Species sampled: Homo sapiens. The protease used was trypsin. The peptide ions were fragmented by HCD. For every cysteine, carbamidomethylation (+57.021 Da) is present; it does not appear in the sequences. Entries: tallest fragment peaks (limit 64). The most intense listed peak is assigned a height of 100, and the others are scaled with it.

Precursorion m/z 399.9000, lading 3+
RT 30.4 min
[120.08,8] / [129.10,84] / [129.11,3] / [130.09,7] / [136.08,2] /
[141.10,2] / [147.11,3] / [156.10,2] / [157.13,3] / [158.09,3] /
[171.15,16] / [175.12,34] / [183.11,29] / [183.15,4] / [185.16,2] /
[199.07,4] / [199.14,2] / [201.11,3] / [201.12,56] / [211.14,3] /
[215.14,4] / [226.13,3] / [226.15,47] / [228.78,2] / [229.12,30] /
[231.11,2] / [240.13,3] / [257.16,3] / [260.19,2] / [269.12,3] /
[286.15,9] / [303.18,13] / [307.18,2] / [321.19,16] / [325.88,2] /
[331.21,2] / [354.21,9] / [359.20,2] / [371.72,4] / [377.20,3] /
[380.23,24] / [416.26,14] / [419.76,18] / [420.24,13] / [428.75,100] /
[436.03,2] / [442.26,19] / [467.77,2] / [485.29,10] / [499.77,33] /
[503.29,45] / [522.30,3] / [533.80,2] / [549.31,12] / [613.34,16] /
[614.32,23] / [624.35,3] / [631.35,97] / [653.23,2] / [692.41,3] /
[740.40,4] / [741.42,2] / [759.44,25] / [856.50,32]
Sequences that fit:
1. LDIPKQSIQR (prob. 0.90)
Calculated monoisotopic mass: 1196.6877 Da; Mass error: -8.0 ppm; Intensity explained: 66%; Backbone bonds with an ion: 8 of 9; Neutral mass: 1196.678 Da; Residues the ladder does not order: L1-D2
Matched peaks: 428.75 (y7^2), 631.35 (y5), 201.12 (a2), 226.15 (internal PK), 503.29 (y4), 175.12 (y1), 856.50 (y7), 229.12 (b2), 759.44 (y6), 380.23 (y6^2), 614.32 (y5-NH3), 613.34 (y5-H2O), 416.26 (y3), 420.24 (y7-NH3^2), 303.18 (y2), 485.29 (y8^2), 286.15 (y2-NH3), 354.21 (internal PKQ), 371.72 (y6-NH3^2), 183.15 (internal IP-CO), 158.09 (y1-NH3), 129.11 (immonium R), 257.16 (internal KQ), 211.14 (internal IP), 533.80 (y9-H2O^2)